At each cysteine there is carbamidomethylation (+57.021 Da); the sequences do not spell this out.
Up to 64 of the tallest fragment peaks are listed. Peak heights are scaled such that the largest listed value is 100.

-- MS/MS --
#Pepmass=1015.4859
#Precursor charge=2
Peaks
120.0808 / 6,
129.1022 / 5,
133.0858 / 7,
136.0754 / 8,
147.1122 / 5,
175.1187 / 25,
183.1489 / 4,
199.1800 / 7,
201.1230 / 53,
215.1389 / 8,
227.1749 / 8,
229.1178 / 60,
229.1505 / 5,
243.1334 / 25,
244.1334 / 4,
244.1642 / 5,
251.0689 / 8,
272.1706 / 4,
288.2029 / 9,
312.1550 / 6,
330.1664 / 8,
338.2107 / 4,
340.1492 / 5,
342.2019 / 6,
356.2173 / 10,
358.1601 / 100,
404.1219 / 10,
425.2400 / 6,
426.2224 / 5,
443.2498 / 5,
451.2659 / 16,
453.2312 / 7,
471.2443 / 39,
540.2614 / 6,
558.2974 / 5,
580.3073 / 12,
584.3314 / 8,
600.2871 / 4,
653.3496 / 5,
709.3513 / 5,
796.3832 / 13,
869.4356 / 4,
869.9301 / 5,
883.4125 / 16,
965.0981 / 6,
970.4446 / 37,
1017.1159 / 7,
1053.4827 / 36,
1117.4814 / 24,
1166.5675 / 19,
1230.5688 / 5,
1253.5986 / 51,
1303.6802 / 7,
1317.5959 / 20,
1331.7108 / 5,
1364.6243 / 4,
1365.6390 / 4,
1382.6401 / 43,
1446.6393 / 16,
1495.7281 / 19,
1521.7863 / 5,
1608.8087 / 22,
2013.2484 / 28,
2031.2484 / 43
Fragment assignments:
175.1187 → y1 +R
288.2029 → y2 +L
451.2659 → y3 +Y
580.3073 → y4 +E
709.3513 → y5 +E
796.3832 → y6 +S
883.4125 → y7 +S
970.4446 → y8 +S
1117.4814 → y9 +M[Oxidation]
1230.5688 → y10 +I
1317.5959 → y11 +S
1446.6393 → y12 +E
229.1178 → b2 +DL
358.1601 → b3 +E
471.2443 → b4 +L
584.3314 → b5 +L
1053.4827 → y9-CH4SO
1166.5675 → y10-CH4SO
1253.5986 → y11-CH4SO
1382.6401 → y12-CH4SO
1495.7281 → y13-CH4SO
1608.8087 → y14-CH4SO
340.1492 → b3-H2O
453.2312 → b4-H2O
201.1230 → a2
330.1664 → a3
443.2498 → a4
199.1800 → internal LL-CO
215.1389 → internal LE-CO
227.1749 → internal LL
243.1334 → internal LE
356.2173 → internal LEL
136.0754 → imm. Y
Proposed peptides:
* DLELLESIM[Oxidation]SSSEEYLR, probability 0.99
Modifications: oxidation on M9
Chemical formula: C86H140N20O34S
Precursor mass error: +0.5 ppm
Explained intensity: 76%
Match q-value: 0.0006

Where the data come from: The study covers Spodoptera frugiperda and Trichoplusia ni. Experimental condition: strain: Sf21; material: cells; extract: tryptic peptides, high pH reversed-phase prefractionated; method: MaxQuant Andromeda peak list, HCD FTMS. Enzymatic digestion was performed using trypsin. Processing: isotope clusters collapsed and converted to charge 1; other peaks left as measured.